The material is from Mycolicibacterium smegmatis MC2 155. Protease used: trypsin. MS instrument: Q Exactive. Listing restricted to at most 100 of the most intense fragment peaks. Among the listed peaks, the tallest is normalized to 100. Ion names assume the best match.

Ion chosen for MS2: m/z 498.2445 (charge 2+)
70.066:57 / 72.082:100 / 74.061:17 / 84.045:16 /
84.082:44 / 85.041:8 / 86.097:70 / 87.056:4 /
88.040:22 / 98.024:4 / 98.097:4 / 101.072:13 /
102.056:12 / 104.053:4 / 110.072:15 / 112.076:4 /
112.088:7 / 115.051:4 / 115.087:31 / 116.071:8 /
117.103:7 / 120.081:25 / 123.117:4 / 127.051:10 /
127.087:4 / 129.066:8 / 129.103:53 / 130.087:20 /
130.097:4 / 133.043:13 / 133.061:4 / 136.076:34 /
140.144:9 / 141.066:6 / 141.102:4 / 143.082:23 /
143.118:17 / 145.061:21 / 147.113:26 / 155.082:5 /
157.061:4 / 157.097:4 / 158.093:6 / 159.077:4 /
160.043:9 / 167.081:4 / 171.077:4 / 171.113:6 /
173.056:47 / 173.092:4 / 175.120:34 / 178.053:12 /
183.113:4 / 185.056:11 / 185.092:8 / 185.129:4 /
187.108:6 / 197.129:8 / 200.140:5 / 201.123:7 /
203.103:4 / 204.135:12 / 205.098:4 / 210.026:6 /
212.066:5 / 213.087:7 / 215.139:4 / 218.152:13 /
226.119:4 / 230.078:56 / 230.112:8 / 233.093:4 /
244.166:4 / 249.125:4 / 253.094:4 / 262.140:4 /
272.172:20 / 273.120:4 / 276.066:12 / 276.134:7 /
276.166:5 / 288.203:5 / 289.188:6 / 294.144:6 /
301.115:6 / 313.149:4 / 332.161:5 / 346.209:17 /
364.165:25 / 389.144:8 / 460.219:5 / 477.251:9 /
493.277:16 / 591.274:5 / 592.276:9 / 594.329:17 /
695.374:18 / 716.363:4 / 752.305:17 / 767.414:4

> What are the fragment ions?
74.061 imm(T) | 84.082 imm(K-NH3) | 88.040 a1 | 120.081 imm(F) | 129.103 y1-H2O | 130.087 y1-NH3 | 145.061 a2 | 147.113 y1 | 173.056 b2 | 200.140 y2-H2O | 201.123 y2-NH3 | 212.066 b3-H2O | 218.152 y2 | 230.078 b3 | 273.120 a4 | 276.134 int(FGA) | 289.188 y3 | 301.115 b4 | 346.209 y4 | 493.277 y5 | 594.329 y6 | 695.374 y7

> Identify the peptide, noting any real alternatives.
DGGATTFGAAK, almost certain

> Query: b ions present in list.
b2, b3 and b4.